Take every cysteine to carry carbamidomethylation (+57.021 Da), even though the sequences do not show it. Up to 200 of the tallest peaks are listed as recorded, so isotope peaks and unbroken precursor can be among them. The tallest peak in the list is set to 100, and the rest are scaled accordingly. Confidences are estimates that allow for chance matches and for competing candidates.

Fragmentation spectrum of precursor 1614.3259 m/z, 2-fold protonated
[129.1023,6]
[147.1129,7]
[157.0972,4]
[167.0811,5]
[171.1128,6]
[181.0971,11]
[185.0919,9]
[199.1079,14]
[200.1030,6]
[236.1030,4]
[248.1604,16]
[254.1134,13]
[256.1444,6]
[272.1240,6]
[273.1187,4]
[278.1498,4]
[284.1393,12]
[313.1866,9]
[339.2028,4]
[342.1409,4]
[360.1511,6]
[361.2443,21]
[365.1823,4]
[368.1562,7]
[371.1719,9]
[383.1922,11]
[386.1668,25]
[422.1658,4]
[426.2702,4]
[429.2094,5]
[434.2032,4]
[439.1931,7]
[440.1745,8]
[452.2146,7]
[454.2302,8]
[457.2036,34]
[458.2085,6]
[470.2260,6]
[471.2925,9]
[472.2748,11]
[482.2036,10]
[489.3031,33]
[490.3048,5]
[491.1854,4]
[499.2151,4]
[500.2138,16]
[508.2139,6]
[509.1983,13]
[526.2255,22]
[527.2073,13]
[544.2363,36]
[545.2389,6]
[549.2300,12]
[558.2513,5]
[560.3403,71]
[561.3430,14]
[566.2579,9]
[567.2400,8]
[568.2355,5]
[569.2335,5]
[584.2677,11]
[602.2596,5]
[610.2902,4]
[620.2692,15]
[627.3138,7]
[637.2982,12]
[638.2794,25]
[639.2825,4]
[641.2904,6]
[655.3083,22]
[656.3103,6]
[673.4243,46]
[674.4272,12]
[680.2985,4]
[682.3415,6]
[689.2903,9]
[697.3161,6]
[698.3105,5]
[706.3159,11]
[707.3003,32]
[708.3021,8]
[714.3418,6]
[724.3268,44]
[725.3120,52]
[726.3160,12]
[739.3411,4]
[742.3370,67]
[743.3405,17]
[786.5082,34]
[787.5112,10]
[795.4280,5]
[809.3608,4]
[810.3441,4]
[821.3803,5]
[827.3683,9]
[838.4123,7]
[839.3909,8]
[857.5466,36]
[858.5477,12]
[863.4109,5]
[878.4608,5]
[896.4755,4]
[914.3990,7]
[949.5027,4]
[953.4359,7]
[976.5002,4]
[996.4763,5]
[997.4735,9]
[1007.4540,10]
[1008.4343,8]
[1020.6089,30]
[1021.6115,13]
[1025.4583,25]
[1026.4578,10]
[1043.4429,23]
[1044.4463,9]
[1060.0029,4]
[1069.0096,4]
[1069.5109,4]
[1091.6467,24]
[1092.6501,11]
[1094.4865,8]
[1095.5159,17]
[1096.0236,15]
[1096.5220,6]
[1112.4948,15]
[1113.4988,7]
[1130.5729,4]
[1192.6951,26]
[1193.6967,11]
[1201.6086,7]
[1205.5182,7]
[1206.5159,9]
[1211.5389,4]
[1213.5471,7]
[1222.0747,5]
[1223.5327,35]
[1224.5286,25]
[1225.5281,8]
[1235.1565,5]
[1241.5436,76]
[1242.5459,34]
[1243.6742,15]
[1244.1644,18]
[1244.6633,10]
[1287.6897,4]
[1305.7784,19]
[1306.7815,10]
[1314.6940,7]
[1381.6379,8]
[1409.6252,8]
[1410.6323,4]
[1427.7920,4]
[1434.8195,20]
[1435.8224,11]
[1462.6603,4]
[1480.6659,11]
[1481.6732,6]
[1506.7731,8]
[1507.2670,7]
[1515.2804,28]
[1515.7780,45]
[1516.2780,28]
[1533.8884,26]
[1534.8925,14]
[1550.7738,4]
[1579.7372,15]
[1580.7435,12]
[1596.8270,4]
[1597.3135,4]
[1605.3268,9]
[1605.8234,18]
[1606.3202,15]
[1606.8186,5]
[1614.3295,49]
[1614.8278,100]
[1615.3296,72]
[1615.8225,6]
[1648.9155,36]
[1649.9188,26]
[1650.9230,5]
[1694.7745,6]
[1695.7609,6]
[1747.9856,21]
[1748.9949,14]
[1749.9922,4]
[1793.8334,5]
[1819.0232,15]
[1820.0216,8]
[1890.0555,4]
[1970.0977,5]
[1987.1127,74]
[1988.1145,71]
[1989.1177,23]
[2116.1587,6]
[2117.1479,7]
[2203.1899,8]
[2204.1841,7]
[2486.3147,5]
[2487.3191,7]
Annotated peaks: 147.1129 y1 +K, 248.1604 y2 +T, 361.2443 y3 +L, 489.3031 y4 +Q, 560.3403 y5 +A, 673.4243 y6 +L, 786.5082 y7 +L, 857.5466 y8 +A, 1020.6089 y9 +Y, 1091.6467 y10 +A, 1192.6951 y11 +T, 1305.7784 y12 +L, 1434.8195 y13 +E, 1533.8884 y14 +V, 1648.9155 y15 +D, 1747.9856 y16 +V, 1819.0232 y17 +A, 1890.0555 y18 +A, 1987.1127 y19 +P, 2116.1587 y20 +E, 2203.1899 y21 +S, 2486.3147 y23 +PW, 1243.6742 y23^2, 1515.2804 y29^2, 199.1079 b2 +PT, 383.1922 b4 +PS, 470.2260 b5 +S, 584.2677 b6 +N, 655.3083 b7 +A, 742.3370 b8 +S, 839.3909 b9 +P, 1112.4948 b11 +WS, 1241.5436 b12 +E, 1409.6252 b14 +PA, 1480.6659 b15 +A, 1579.7372 b16 +V, 1694.7745 b17 +D, 1793.8334 b18 +V, 129.1023 y1-H2O, 471.2925 y4-H2O, 472.2748 y4-NH3, 1970.0977 y19-NH3, 1235.1565 y23-NH3^2, 1506.7731 y29-NH3^2, 181.0971 b2-H2O, 278.1498 b3-H2O, 365.1823 b4-H2O, 452.2146 b5-H2O, 566.2579 b6-H2O, 567.2400 b6-NH3, 637.2982 b7-H2O, 638.2794 b7-NH3, 724.3268 b8-H2O, 725.3120 b8-NH3, 821.3803 b9-H2O, 1007.4540 b10-H2O, 1008.4343 b10-NH3, 1094.4865 b11-H2O, 1223.5327 b12-H2O, 1462.6603 b15-H2O, 171.1128 a2, 627.3138 a7, 714.3418 a8, 1213.5471 a12, 1381.6379 a14, 1605.3268 prec-H2O^2, 1614.3295 prec^2, 157.0972 internal-PS-CO, 167.0811 internal-PS-H2O, 185.0919 internal-PS, 200.1030 internal-AQ, 254.1134 internal-PSS-H2O, 256.1444 internal-PW-CO, 272.1240 internal-PSS, 273.1187 internal-SNA, 284.1393 internal-PW, 313.1866 internal-LAQ, 339.2028 internal-PAAV, 360.1511 internal-SSNA, 371.1719 internal-SPW, 386.1668 internal-PSSN, 426.2702 internal-LLAQ, 454.2302 internal-PAAVD, 457.2036 internal-PSSNA, 500.2138 internal-PWSE, 544.2363 internal-PSSNAS, 458.2085 internal-PSSNA+i, 490.3048 y4+i, 545.2389 internal-PSSNAS+i, 561.3430 y5+i, 639.2825 b7-NH3+i, 656.3103 b7+i, 674.4272 y6+i, 726.3160 b8-NH3+i, 743.3405 b8+i, 787.5112 y7+i, 858.5477 y8+i, 1021.6115 y9+i, 1092.6501 y10+i, 1113.4988 b11+i, 1193.6967 y11+i, 1224.5286 b12-H2O+i, 1225.5281 b12-H2O+2i, 1242.5459 b12+i, 1306.7815 y12+i, 1410.6323 b14+i, 1435.8224 y13+i, 1481.6732 b15+i, 1507.2670 y29-NH3^2+i, 1515.7780 y29^2+i, 1516.2780 y29^2+2i, 1534.8925 y14+i, 1580.7435 b16+i, 1605.8234 prec-H2O^2+i, 1606.3202 prec-H2O^2+2i, 1606.8186 prec-H2O^2+3i, 1614.8278 prec^2+i, 1615.3296 prec^2+2i, 1615.8225 prec^2+3i, 1649.9188 y15+i, 1650.9230 y15+2i, 1748.9949 y16+i, 1749.9922 y16+2i, 1820.0216 y17+i, 1988.1145 y19+i, 1989.1177 y19+2i, 2117.1479 y20+i, 2204.1841 y21+i, 2487.3191 y23+i
Interpretation: PTPSSNASPWSEPAAVDVELTAYALLAQLTK
Certainty: 99%
Close rivals: nothing close
Modified residues: none | Formula: C145H227N35O48 | Monoisotopic mass: 3226.6398 Da | Mass error: -0.8 ppm | Bond coverage: 28 of 30 | Protein match: Alpha-2-macroglobulin-like protein 1 (A2ML1, A8K2U0) | Protein positions: 1177-1207 | Organism: Homo sapiens | Precursor neutral mass: 3226.637 Da

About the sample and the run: Sample source (organism): Homo sapiens. Experimental condition: material: saliva; clinical group: healthy; fraction: 4. The digesting enzyme was trypsin. Fragment ions were generated by HCD.